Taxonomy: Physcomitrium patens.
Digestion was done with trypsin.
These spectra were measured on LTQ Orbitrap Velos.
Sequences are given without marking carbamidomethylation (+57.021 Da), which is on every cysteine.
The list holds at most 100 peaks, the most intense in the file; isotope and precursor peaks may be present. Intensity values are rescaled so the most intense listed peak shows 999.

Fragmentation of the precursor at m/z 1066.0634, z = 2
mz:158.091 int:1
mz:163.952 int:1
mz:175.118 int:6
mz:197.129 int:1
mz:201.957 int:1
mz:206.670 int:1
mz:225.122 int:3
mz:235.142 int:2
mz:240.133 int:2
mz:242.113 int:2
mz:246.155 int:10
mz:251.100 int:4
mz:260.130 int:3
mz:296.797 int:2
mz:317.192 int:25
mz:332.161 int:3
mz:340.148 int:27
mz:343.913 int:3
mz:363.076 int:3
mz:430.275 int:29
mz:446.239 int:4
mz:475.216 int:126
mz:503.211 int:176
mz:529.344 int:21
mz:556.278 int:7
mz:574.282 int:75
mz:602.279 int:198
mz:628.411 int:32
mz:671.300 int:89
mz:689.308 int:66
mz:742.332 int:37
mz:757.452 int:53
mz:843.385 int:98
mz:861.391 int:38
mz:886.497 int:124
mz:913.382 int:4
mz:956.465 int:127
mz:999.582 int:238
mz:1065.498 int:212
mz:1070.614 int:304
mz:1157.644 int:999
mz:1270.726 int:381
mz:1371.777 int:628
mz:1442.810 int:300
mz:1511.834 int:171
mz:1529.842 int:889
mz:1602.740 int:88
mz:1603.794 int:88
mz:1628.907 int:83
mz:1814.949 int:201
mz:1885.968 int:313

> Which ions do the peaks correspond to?
y1+ +R (175.118); y2+ +A (246.155); y3+ +A (317.192); y4+ +L (430.275); y5+ +V (529.344); y6+ +V (628.411); y7+ +E (757.452); y8+ +E (886.497); y9+ +L (999.582); y10+ +A (1070.614); y11+ +S (1157.644); y12+ +I (1270.726); y13+ +T (1371.777); y14+ +A (1442.810); y15+ +S (1529.842); y16+ +V (1628.907); b2+ +[-17.0265]-QL (225.122); b3+ +D (340.148); b4+ +Y (503.211); b5+ +V (602.279); b6+ +S (689.308); b8+ +AT (861.391); b17+ (1814.949); b18+ +A (1885.968); y1-NH3+ (158.091); y15-H2O+ (1511.834); b6-H2O+ (671.300); b7-H2O+ (742.332); b8-H2O+ (843.385); b9-H2O+ (956.465); a2+ (197.129); a4+ (475.216); a5+ (574.282)

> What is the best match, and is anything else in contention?
1. [-17.0265]-QLDYVSATISALEEVVLAAR	confident

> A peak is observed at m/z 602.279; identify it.
The ion b5+ gives the peak at m/z 602.279; it corresponds to the first 5 residues (QLDYV), charge 1+.

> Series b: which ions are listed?
b2, b3, b4, b5, b6, b8, b17 and b18.

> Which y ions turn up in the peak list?
y1, y2, y3, y4, y5, y6, y7, y8, y9, y10, y11, y12, y13, y14, y15 and y16.

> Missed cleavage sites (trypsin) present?
Zero missed sites.